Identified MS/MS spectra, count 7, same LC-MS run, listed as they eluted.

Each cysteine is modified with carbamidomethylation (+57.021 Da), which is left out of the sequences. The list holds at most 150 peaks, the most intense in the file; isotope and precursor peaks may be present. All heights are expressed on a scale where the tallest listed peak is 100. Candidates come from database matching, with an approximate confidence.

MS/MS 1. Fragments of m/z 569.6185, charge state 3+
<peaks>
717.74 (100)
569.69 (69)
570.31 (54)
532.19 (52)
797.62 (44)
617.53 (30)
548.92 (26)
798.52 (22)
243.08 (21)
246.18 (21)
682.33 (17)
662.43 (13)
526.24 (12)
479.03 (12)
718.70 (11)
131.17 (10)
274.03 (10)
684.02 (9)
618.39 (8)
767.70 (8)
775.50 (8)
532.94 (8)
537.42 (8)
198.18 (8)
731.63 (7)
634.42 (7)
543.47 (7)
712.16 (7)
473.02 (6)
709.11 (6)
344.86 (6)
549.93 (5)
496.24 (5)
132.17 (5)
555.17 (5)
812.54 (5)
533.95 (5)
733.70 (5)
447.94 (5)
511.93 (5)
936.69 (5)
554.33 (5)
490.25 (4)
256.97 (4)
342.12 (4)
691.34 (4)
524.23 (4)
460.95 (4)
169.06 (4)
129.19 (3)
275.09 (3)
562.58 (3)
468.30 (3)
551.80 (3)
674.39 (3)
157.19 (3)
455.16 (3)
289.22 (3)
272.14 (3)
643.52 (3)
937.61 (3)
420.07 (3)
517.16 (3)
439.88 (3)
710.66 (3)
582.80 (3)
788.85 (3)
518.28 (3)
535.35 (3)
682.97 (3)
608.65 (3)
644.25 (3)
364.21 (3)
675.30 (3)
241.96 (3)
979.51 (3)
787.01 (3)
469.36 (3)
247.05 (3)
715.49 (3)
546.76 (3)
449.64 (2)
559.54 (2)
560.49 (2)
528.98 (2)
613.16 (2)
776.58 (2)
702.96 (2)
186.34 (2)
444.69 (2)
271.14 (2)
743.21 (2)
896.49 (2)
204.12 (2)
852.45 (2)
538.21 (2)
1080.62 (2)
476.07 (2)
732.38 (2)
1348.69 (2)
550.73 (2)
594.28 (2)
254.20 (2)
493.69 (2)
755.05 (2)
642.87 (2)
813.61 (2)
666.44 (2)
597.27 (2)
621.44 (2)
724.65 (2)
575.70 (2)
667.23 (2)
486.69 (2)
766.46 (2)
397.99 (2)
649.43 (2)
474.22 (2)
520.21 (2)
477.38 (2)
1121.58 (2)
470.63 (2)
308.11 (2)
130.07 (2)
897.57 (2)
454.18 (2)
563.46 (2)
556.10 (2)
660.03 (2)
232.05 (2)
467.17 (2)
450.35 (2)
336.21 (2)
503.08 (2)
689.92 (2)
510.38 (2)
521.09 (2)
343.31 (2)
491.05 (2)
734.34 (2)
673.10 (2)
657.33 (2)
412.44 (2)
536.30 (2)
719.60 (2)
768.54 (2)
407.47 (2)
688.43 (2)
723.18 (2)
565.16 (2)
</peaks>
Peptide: ICAEHGARPATPAEAR
How sure: very strong, 99%
Calculated mass: 1705.8318 Da
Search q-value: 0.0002
Assigned peaks:
mz,ion
717.74,y14^2
532.19,b10^2 or y15^3
797.62,y15^2
617.53,y12^2
548.92,y11^2
246.18,y2
682.33,y13^2
526.24,y5-NH3 or y15-H2O^3
479.03,y14^3
274.03,b2
812.54,y8
644.25,y6
715.49,y7
813.61,y8+i

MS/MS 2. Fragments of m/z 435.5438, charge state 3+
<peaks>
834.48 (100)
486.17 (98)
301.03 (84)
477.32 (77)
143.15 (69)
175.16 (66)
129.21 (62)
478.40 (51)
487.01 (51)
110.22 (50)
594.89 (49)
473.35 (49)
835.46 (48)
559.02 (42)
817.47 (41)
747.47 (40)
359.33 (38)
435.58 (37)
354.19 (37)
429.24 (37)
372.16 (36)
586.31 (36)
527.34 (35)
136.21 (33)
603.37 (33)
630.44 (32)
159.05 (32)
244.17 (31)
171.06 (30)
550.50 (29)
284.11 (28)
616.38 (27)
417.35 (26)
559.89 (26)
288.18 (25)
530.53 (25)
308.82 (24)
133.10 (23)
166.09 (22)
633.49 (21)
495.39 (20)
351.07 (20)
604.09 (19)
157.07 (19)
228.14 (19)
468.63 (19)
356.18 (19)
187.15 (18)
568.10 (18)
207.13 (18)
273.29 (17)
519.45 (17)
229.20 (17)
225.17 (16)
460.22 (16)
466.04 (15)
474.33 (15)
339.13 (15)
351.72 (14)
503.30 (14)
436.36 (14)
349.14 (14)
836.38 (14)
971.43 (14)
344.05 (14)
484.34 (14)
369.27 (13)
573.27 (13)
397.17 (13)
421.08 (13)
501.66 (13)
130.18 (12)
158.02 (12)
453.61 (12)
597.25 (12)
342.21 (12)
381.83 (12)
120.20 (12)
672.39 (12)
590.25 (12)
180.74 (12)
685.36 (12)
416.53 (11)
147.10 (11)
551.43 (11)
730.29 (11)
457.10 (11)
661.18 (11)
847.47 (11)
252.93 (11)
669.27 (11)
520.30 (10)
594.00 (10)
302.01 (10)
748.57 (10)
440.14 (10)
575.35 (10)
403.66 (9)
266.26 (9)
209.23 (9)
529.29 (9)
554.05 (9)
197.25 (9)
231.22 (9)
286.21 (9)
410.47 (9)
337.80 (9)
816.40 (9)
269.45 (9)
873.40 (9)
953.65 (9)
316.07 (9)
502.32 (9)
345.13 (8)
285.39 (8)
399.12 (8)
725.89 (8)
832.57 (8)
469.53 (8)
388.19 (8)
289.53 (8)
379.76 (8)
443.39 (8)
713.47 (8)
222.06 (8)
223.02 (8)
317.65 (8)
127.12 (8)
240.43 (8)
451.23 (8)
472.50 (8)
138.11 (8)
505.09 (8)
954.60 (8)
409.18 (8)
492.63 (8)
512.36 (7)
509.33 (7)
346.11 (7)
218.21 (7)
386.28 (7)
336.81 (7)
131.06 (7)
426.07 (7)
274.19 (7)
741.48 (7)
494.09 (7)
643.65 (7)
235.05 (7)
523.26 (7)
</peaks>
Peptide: VAYHSNCNALR
How sure: very strong, 99%
Calculated mass: 1303.6092 Da
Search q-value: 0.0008
Assigned peaks:
mz,ion
834.48,y7
486.17,y8^2
143.15,a2
175.16,y1
110.22,imm H
473.35,y4
835.46,y7+i
747.47,y6
359.33,y3
136.21,imm Y
603.37,y10^2
288.18,y2
568.10,y9^2
474.33,y4+i
971.43,y8
672.39,b6
748.57,y6+i
509.33,b9^2
336.81,b6^2

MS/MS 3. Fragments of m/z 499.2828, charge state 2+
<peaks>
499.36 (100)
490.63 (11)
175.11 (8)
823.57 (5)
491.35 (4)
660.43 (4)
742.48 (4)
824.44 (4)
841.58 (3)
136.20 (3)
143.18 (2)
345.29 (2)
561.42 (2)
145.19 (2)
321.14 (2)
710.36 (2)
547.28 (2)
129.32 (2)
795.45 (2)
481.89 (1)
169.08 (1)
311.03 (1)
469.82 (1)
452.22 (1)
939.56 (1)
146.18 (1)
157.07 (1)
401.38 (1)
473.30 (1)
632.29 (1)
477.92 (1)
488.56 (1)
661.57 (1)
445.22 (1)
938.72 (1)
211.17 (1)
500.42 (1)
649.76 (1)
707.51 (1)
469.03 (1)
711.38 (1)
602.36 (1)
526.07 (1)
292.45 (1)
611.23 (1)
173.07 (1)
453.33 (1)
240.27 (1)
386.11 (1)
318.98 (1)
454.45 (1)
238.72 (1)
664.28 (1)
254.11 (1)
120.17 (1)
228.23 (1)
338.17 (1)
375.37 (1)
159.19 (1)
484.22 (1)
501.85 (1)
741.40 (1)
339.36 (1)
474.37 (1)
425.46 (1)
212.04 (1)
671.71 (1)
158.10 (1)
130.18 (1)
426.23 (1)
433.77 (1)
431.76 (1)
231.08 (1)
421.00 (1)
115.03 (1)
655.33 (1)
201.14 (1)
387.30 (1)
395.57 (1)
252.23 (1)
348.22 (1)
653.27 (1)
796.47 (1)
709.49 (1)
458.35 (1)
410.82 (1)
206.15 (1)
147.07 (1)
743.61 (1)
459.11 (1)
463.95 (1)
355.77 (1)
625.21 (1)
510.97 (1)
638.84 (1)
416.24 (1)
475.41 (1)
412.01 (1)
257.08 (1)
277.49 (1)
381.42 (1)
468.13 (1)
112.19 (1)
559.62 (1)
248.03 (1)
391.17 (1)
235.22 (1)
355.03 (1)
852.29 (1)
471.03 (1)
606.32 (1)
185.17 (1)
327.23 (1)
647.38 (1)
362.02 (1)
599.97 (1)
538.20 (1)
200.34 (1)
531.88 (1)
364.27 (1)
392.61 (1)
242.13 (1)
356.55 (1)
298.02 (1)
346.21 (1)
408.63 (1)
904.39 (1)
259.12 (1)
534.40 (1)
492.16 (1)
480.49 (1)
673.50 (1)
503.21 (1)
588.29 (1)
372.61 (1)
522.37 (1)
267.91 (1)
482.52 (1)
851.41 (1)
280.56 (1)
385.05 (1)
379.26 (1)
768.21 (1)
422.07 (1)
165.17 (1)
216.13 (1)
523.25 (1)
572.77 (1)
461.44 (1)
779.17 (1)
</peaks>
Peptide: RVAYGLYR
How sure: very strong, 99%
Calculated mass: 996.5505 Da
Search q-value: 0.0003
Assigned peaks:
mz,ion
490.63,precursor-H2O^2
175.11,y1
823.57,b7
660.43,b6
742.48,y6
841.58,y7
136.20,imm Y
547.28,b5
473.30,b4-NH3
661.57,b6+i
228.23,a2
338.17,y2
743.61,y6+i
327.23,b3

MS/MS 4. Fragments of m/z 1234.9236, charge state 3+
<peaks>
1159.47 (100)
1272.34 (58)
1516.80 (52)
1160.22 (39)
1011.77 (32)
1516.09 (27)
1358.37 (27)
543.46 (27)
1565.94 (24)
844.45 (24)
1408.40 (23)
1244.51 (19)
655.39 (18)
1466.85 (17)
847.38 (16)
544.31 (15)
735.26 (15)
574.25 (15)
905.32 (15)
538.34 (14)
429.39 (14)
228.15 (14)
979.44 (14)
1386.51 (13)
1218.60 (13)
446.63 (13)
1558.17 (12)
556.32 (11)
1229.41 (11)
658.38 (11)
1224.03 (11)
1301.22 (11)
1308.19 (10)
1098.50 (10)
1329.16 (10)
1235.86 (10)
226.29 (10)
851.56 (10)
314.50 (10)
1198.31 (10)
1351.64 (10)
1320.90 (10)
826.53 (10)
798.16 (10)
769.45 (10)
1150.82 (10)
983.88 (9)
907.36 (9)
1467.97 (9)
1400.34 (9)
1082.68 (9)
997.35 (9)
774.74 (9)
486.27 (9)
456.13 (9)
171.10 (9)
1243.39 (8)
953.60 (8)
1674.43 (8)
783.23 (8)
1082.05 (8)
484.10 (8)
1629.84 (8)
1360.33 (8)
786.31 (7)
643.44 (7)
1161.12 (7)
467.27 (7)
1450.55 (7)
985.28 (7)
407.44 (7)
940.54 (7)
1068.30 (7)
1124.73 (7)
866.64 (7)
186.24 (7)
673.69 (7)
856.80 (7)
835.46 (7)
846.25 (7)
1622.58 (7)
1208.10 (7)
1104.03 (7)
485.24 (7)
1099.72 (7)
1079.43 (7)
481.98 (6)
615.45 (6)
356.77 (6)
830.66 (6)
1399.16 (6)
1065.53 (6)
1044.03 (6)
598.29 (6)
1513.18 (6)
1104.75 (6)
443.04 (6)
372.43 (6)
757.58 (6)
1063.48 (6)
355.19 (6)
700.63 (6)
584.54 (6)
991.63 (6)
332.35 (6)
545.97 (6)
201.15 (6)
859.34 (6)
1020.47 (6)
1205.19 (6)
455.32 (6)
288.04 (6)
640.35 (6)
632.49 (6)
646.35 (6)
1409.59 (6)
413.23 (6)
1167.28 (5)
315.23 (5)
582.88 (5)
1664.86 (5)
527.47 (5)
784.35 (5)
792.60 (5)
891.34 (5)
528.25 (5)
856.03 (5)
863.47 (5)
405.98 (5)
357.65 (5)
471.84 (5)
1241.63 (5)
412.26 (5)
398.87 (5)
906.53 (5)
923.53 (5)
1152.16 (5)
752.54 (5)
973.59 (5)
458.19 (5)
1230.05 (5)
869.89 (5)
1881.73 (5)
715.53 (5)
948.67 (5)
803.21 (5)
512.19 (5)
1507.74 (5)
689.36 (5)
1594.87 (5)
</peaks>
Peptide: TSGLSGAVSETGNGPAPGAATNNPKPEAATGNPADNPNAK
How sure: strong, 90%
Calculated mass: 3701.7517 Da
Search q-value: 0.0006
Assigned peaks:
mz,ion
1159.47,y24^2
1516.09,y32^2
543.46,y5
655.39,b8-H2O
1466.85,y15
574.25,b7
905.32,y29^3
429.39,y4
228.15,b3-H2O
979.44,y10-H2O
1218.60,b14
556.32,b7-H2O
658.38,y6
1098.50,y11
1351.64,y14-H2O
826.53,y8
798.16,y16^2
1467.97,y15+i
997.35,y10 or b23-H2O^2
171.10,b2-H2O
1243.39,y26^2
940.54,y9
332.35,y3
640.35,y6-H2O
315.23,y3-NH3
412.26,y4-NH3
923.53,y9-NH3

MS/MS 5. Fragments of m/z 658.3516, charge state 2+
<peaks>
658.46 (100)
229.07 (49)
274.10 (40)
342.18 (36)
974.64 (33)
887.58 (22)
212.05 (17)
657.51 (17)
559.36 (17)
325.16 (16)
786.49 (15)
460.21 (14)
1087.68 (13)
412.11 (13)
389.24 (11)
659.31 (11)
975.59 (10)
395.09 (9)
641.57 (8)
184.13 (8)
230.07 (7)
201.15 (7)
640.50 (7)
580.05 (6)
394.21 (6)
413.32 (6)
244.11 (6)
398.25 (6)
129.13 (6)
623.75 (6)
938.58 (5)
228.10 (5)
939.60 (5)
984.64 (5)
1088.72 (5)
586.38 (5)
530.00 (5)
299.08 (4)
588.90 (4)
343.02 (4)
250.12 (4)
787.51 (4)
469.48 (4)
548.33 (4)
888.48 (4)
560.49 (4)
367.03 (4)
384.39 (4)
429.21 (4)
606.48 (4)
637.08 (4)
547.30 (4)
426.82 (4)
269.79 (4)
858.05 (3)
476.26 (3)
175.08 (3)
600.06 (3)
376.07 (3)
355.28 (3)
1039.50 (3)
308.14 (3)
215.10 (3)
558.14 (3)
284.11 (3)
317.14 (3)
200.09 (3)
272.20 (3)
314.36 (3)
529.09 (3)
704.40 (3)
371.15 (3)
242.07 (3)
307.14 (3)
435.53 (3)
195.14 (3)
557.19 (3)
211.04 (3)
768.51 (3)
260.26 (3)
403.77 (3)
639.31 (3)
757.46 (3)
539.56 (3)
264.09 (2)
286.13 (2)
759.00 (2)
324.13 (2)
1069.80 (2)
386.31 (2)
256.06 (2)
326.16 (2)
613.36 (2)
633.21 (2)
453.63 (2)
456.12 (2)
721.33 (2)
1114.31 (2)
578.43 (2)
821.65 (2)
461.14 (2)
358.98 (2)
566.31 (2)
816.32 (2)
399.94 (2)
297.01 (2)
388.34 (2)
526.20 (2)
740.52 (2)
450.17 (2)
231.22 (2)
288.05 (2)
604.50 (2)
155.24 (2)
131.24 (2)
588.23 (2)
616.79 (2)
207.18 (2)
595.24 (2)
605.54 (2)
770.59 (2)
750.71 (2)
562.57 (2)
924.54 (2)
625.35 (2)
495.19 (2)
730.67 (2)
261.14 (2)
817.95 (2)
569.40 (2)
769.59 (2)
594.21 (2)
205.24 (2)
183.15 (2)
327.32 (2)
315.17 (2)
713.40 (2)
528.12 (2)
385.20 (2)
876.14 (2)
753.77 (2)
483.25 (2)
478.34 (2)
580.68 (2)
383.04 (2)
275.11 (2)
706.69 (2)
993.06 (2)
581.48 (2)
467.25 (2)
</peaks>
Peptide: NNLSTQVVADVR
How sure: very strong, 99%
Calculated mass: 1314.6892 Da
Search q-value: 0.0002
Assigned peaks:
mz,ion
229.07,b2
274.10,y2
342.18,b3
974.64,y9
887.58,y8
212.05,b2-NH3
559.36,y5
325.16,b3-NH3
786.49,y7
460.21,y4
1087.68,y10
389.24,y3
975.59,y9+i
201.15,a2
1088.72,y10+i
787.51,y7+i
888.48,y8+i
560.49,y5+i
429.21,b4
175.08,y1
211.04,b2-H2O
768.51,y7-H2O
757.46,b7
324.13,b3-H2O
461.14,y4+i

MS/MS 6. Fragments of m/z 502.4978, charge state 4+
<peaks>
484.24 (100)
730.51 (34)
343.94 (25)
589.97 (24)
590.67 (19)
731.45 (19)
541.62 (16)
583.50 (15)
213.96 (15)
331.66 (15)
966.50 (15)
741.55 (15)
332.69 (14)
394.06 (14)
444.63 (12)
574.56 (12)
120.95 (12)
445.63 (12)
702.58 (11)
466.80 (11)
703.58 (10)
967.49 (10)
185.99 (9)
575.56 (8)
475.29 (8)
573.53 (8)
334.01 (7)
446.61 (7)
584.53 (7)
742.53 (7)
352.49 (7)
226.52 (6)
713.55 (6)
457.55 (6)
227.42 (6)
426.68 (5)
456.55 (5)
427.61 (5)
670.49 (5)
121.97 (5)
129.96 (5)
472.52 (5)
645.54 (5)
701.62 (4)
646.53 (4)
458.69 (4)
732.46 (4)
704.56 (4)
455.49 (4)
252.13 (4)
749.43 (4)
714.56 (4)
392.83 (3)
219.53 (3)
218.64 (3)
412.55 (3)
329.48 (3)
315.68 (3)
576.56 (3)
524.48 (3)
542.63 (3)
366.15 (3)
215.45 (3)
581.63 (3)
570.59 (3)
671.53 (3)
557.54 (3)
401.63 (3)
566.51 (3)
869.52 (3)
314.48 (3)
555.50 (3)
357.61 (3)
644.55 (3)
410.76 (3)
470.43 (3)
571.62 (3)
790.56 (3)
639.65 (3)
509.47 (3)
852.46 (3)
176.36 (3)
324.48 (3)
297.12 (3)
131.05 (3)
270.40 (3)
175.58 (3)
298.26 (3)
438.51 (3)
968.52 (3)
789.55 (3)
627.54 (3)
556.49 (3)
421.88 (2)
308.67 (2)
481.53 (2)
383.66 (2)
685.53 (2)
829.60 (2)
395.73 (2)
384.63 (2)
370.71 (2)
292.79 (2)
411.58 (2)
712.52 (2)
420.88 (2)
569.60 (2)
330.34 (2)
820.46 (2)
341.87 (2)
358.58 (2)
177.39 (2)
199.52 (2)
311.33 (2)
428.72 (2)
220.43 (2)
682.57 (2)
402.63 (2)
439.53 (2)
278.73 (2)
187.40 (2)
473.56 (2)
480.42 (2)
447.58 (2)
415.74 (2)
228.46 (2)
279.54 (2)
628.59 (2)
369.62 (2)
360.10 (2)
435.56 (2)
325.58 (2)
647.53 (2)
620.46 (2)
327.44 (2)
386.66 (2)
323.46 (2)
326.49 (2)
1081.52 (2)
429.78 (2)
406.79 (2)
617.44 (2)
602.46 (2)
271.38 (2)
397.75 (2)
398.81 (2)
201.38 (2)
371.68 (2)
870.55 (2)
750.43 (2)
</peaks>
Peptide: LHGFQFVPDPQAEGHEAK
How sure: very strong, 99%
Calculated mass: 2005.9646 Da
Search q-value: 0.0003
Assigned peaks:
mz,ion
484.24,y4 or y9^2
730.51,b6
589.97,y11^2
731.45,b6+i
541.62,y10^2 or y5
583.50,b5
966.50,y9
741.55,y7
702.58,a6
967.49,y9+i
584.53,b5+i
742.53,y7+i
670.49,y6
869.52,y8
829.60,b7
870.55,y8+i

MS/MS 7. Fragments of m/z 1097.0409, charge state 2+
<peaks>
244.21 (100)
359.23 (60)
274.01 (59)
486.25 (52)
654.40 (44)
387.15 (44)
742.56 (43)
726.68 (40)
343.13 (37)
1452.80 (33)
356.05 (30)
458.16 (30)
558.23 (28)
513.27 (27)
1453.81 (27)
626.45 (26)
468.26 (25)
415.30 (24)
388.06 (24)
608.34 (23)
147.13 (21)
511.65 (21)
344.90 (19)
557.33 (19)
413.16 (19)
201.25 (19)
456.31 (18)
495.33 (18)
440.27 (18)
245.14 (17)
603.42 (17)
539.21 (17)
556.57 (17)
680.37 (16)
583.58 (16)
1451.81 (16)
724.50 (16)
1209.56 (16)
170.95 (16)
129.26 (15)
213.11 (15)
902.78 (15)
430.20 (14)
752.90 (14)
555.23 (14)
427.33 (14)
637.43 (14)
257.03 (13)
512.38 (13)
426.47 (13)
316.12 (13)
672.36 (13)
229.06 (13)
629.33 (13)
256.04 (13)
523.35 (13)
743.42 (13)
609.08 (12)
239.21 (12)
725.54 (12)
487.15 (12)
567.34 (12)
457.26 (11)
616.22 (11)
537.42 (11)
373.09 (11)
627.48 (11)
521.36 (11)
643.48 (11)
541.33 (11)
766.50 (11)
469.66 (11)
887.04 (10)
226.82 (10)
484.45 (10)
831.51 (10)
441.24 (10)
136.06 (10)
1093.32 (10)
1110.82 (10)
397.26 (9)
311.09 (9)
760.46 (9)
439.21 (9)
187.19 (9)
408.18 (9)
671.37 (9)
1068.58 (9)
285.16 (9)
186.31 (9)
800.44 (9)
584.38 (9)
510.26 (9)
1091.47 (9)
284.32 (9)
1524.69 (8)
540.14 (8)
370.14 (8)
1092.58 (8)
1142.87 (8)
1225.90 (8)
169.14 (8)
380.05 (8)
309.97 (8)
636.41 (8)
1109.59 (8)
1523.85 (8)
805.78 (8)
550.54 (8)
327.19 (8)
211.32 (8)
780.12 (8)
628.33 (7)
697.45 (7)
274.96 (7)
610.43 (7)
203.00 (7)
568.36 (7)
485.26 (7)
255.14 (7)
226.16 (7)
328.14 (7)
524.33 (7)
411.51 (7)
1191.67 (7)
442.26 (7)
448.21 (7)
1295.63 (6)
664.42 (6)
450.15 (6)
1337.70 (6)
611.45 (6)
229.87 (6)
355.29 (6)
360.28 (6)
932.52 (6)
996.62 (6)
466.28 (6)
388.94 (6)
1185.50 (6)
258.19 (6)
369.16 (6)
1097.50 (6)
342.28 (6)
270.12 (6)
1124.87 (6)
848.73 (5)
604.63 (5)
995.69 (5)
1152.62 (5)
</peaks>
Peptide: ASDIVANAPETEDNYFLVPK
How sure: very strong, 99%
Calculated mass: 2192.0637 Da
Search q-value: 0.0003
Assigned peaks:
mz,ion
244.21,y2
359.23,a4
274.01,b3
486.25,b5
654.40,b7-NH3
387.15,b4
742.56,b8
726.68,y12^2
343.13,y3
468.26,b5-H2O
147.13,y1
557.33,b6
456.31,y4
603.42,y5
539.21,b6-H2O
1451.81,y12
256.04,b3-H2O
743.42,b8+i
487.15,b5+i
766.50,y6
136.06,imm Y
671.37,b7
226.16,y2-H2O
1295.63,b13-H2O
1337.70,y11-NH3
369.16,b4-H2O

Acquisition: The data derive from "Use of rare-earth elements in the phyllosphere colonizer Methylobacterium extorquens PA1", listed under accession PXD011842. Species sampled: Methylorubrum extorquens PA1. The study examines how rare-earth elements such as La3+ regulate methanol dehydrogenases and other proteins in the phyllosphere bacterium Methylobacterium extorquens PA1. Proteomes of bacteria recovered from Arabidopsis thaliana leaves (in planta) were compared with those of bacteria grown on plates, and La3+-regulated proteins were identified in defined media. Conditions of this sample: strain: PA1; material: bacterial cells. Proteins were proteolysed with trypsin. Instrument and fragmentation method: Orbitrap Fusion, HCD. Fragment m/z values are accurate only to about 0.5.